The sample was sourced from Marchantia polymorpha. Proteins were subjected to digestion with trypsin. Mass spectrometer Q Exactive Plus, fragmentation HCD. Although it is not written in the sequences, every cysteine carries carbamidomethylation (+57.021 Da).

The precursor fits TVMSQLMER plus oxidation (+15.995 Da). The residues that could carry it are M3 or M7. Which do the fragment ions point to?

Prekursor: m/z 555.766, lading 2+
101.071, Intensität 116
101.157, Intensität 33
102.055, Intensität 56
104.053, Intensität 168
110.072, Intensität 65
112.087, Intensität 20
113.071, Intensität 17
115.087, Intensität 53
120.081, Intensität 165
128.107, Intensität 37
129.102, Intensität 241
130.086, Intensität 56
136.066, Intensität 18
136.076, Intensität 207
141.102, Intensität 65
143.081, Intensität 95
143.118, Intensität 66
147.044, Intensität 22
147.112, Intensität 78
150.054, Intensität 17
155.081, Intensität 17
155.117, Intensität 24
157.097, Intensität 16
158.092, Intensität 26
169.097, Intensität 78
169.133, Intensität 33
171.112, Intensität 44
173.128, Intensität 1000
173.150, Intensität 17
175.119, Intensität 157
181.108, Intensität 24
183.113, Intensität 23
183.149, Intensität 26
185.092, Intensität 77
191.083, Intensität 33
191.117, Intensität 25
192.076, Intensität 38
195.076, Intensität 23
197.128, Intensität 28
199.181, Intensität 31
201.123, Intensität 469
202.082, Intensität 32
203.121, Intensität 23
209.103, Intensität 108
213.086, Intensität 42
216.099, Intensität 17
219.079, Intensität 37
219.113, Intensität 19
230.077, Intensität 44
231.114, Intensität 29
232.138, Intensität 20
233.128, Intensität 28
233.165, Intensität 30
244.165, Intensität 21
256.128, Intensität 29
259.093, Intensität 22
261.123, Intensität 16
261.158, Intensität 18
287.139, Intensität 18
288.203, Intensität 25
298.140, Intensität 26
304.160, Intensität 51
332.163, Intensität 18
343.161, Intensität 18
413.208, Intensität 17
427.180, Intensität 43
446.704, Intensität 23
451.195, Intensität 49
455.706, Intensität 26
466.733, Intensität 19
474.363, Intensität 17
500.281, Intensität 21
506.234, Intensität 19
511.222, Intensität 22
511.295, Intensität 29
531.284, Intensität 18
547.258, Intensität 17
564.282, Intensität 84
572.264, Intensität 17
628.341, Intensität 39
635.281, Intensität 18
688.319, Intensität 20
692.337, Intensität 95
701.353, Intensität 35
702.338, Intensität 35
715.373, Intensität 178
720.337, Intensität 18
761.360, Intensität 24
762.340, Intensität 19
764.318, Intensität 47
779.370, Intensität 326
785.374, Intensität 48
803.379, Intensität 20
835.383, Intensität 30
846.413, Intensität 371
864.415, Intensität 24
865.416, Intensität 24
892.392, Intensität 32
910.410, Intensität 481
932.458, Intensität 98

M7, not M3, is consistent with y_4 at 564.282, y_5 at 692.337 and y_6 at 779.370. Localized to M7: TVMSQLM[Oxidation]ER.

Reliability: 0.99
Identified fragments: 101.071: immonium Q | 102.055: immonium E | 104.053: immonium M | 112.087: immonium R-NH3 | 158.092: y_1-NH3 | 173.128: a_2 | 175.119: y_1 | 183.113: b_2-H2O | 191.083: int(MS-CO) | 201.123: b_2 | 203.121: int(VM-CO) | 216.099: int(SQ) | 219.079: int(MS) | 231.114: int(VM) | 287.139: y_2-NH3 | 304.160: y_2 | 332.163: b_3 | 446.704: y_7-H2O^2+ | 451.195: y_3 | 455.706: y_7^2+ | 500.281: y_4-CH4SO | 547.258: b_5 | 564.282: y_4 | 628.341: y_5-CH4SO | 692.337: y_5 | 715.373: y_6-CH4SO | 761.360: y_6-H2O | 762.340: y_6-NH3 | 779.370: y_6 | 846.413: y_7-CH4SO | 892.392: y_7-H2O | 910.410: y_7